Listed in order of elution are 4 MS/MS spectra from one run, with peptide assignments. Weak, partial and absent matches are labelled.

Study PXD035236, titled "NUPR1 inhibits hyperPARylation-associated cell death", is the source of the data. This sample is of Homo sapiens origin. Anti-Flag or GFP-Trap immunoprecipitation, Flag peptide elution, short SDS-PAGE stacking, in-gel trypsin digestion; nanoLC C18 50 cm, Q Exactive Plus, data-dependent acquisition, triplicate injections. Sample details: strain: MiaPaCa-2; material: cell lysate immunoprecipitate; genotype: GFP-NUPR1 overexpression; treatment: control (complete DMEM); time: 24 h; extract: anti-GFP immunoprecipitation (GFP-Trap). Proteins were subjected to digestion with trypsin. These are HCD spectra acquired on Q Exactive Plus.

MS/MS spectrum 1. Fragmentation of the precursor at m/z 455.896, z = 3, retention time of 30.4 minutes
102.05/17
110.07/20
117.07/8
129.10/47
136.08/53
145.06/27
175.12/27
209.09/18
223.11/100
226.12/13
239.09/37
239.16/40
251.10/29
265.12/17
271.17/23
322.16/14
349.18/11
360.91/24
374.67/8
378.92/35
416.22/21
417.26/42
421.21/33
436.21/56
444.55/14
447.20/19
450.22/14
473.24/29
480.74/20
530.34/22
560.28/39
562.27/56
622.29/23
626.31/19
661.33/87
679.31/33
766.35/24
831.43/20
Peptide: NKYED(+57.02)EINKR
Probability: 40%
Runners-up: NKYEDE(+57.02)INKR, 35%; none of these, 25%
Precursor neutral mass: 1364.666 Da
Peak labels (best match): 562.27 y(8)^2, 136.08 Imm-Y, 417.26 y(3), 175.12 y(1), 530.34 y(4), 416.22 y(6)^2, 480.74 y(7)^2, 831.43 y(6), 626.31 y(9)^2, 102.05 Imm-E, 450.22 prec-NH3^3, 226.12 b(2)-NH3

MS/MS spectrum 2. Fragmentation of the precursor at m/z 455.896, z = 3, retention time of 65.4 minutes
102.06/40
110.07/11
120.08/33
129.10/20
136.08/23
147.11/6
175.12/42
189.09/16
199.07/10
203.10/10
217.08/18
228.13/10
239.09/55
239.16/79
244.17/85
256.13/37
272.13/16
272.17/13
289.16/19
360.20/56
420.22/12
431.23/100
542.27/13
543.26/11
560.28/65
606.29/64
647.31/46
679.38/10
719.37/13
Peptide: (+57.02)-SKFADLSEAANR
Probability: 50%
Runners-up: SK(+57.02)FADLSEAANR, 20%; none of these, 30%
Precursor neutral mass: 1364.666 Da
Peak labels (best match): 431.23 y(4), 560.28 y(5), 606.29 b(5), 360.20 y(3), 647.31 y(6), 175.12 y(1), 102.06 Imm-E, 256.13 b(2)-NH3, 120.08 Imm-F, 289.16 y(2), 217.08 int SE, 189.09 int SE-CO, 272.13 y(2)-NH3, 719.37 b(6), 542.27 y(5)-H2O, 420.22 b(3), 543.26 y(5)-NH3, 199.07 int SE-H2O

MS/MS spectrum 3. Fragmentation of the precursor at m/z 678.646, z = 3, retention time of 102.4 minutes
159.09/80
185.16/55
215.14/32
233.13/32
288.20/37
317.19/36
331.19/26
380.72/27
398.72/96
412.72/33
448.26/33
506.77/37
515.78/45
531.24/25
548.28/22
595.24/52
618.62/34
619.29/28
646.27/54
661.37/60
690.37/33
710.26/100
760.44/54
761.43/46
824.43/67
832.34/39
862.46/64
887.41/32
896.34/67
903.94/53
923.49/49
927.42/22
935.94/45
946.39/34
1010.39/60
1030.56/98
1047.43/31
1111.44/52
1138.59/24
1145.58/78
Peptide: YPIEHGIITNWDD(+57.02)M(+15.99)EK
Probability: 20%
Runners-up: YPIEHGIITNWDDM(+15.99)E(+57.02)K, 15%; none of these, 65%
Precursor neutral mass: 2032.916 Da
Peak labels (best match): 710.26 y(5), 159.09 Imm-W, 896.34 y(6), 1010.39 y(7), 646.27 y(5)-CH4SO, 1111.44 y(8), 595.24 y(4), 923.49 b(8), 935.94 y(15)^2, 832.34 y(6)-CH4SO, 946.39 y(7)-CH4SO, 233.13 a(2), 887.41 y(14)^2, 1047.43 y(8)-CH4SO, 531.24 y(4)-CH4SO, 1138.59 b(10), 927.42 y(15)-NH3^2

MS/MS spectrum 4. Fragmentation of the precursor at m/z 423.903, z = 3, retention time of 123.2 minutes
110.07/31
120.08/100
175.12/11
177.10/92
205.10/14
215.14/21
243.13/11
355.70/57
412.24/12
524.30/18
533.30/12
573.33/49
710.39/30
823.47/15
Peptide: GFEIIHGLLDR
Probability: 99%
Share of listed intensity explained: 100%; Precursor neutral mass: 1268.687 Da; Stretches of unproven order: G1-F2, E3-I4, G7-D10
Peak labels: 120.08 Imm-F, 177.10 a(2), 355.70 y(6)^2, 573.33 y(5), 110.07 Imm-H, 710.39 y(6), 215.14 int EI-CO, 524.30 y(9)-H2O^2, 823.47 y(7), 205.10 b(2), 533.30 y(9)^2, 412.24 y(7)^2, 243.13 int EI, 175.12 y(1)